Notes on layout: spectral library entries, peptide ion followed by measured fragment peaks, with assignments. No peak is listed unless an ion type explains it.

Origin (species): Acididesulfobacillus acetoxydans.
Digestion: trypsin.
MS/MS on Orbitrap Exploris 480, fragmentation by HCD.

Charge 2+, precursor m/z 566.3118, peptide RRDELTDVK
* 129.103 -> 5 [y1-18];
* 130.087 -> 3 [y1-17];
* 147.114 -> 10 [y1];
* 228.173 -> 2 [y2-18];
* 246.183 -> 15 [y2];
* 279.144 -> 2 [b4^2];
* 313.213 -> 2 [b2];
* 386.214 -> 2 [b6^2];
* 428.238 -> 4 [b3];
* 434.718 -> 2 [b7-18^2];
* 435.213 -> 3 [b7-17^2];
* 443.725 -> 100 [b7^2];
* 462.259 -> 2 [y4];
* 493.260 -> 12 [b8^2];
* 557.308 -> 39 [precursor-18^2];
* 575.342 -> 2 [y5];
* 704.385 -> 6 [y6];
* 819.410 -> 2 [y7];
* 869.418 -> 11 [b7-17];
* 886.441 -> 8 [b7];
* 985.511 -> 2 [b8]
Estimated confidence: confident, 99%

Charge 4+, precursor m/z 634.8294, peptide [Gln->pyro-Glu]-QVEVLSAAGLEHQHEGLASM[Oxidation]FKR
* 102.055 -> 34 [imm E];
* 110.072 -> 28 [imm H];
* 175.120 -> 53 [y1];
* 183.114 -> 36 [a2];
* 201.125 -> 29 [internal-LS];
* 340.151 -> 46 [b3];
* 439.222 -> 48 [b4];
* 585.960 -> 30 [y15^3];
* 609.639 -> 50 [y16^3];
* 630.324 -> 33 [precursor-18^4];
* 662.331 -> 48 [y18^3];
* 684.359 -> 48 [y5];
* 700.027 -> 31 [y19^3];
* 728.863 -> 29 [y12^2];
* 755.387 -> 43 [y6];
* 793.379 -> 51 [y13^2];
* 846.438 -> 37 [y15-64^2];
* 878.437 -> 100 [y15^2];
* 913.956 -> 58 [y16^2];
* 925.499 -> 30 [y8];
* 992.995 -> 61 [y18^2]
Estimated confidence: probable, 90%

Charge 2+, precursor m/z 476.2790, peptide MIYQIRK
* 104.053 -> 21 [imm M];
* 129.103 -> 8 [y1-18];
* 130.087 -> 3 [y1-17];
* 136.076 -> 13 [imm Y];
* 147.114 -> 3 [y1];
* 217.138 -> 91 [a2];
* 245.133 -> 15 [b2];
* 292.132 -> 3 [internal-YQ];
* 303.217 -> 3 [y2];
* 354.216 -> 16 [y5^2];
* 410.757 -> 6 [y6^2];
* 527.335 -> 2 [y4-17];
* 544.361 -> 20 [y4];
* 561.318 -> 4 [internal-YQIR];
* 690.400 -> 6 [y5-17];
* 707.423 -> 100 [y5];
* 820.507 -> 19 [y6]
Estimated confidence: confident, 99%